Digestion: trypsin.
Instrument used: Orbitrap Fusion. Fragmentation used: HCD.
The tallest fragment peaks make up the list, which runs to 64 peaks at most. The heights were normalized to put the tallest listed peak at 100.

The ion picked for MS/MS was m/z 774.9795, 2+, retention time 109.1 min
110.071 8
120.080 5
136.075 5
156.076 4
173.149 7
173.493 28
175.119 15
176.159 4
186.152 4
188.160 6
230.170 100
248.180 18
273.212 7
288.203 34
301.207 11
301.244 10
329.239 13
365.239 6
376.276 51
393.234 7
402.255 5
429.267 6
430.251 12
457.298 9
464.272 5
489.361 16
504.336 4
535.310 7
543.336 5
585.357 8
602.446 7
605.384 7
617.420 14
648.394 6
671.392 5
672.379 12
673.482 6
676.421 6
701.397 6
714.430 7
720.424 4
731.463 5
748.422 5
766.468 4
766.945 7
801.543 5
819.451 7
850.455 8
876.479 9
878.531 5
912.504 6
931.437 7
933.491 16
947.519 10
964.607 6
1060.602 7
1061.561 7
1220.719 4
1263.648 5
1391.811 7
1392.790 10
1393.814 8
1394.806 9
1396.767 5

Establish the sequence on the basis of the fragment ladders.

Neutral mass 1547.944 Da (precursor m/z 774.9795, 2+).

y ladder (C-terminus first), start = water + proton (19.018):
y1 376.276: +357.258 = K(+229.16)
y2 489.361: +113.085 = L/I
y3 602.446: +113.085 = L/I
y4 673.482: +71.036 = A
y5 801.543: +128.061 = Q
y6 964.607: +163.064 = Y
y8 1220.719: +256.112 = tentatively Q + Q
Delta mass, final y ion to intact peptide (MH+): 328.23 = V with the terminal +229.16

b ions read from the N-terminal end; the starting point is a proton (1.007):
b1 329.239: +328.232 = V with the terminal +229.16
b2 457.298: +128.059 = Q
b3 585.357: +128.059 = Q
b4 748.422: +163.065 = Y
b5 876.479: +128.057 = Q
b6 947.519: +71.040 = A
b7 1060.602: +113.083 = L/I
MH+ minus water minus the last b ion: 470.34 = a gap that fits K(+229.16) + L/I (order open)

The matched peptide is [+229.1629]-VQQYQALLK[+229.1629], calculated mass 1547.944 Da. Caveat: nothing in these steps tells L from I.

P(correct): 99%
Marked peaks: 230.170 is whole tag | 376.276 is y1 | 489.361 is y2 | 329.239 is b1 | 947.519 is b6 | 301.244 is a1 | 457.298 is b2 | 876.479 is b5 | 585.357 is b3 | 602.446 is y3 | 1060.602 is b7 | 964.607 is y6 | 673.482 is y4 | 136.075 is immonium Y | 748.422 is b4 | 801.543 is y5 | 720.424 is a4 | 1220.719 is y8 | 766.468 is parent-17^2+